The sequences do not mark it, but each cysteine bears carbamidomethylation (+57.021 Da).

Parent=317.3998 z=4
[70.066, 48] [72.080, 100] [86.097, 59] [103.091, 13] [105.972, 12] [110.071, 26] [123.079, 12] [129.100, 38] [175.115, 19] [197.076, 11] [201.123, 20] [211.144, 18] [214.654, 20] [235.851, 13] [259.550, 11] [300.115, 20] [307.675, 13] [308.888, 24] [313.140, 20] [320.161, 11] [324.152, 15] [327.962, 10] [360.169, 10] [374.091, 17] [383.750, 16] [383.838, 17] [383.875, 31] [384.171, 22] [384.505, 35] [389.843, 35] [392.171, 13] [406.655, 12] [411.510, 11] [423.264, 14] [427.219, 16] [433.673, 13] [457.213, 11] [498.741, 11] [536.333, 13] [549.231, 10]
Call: no reliable match
Observed mass: 1265.570 Da

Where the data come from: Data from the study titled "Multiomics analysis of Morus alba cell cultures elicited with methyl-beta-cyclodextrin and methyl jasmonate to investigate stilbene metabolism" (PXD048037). This one is from Morus alba. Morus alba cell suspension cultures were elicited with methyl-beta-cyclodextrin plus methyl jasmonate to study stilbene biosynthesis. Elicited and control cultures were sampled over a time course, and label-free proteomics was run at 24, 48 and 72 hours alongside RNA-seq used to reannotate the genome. Experimental condition: material: suspension culture cells; extract: total protein, phenol extraction, tryptic digest. Proteins were cut into peptides with trypsin. How were the spectra acquired? On 6550 iFunnel Q-TOF LC/MS, using CID.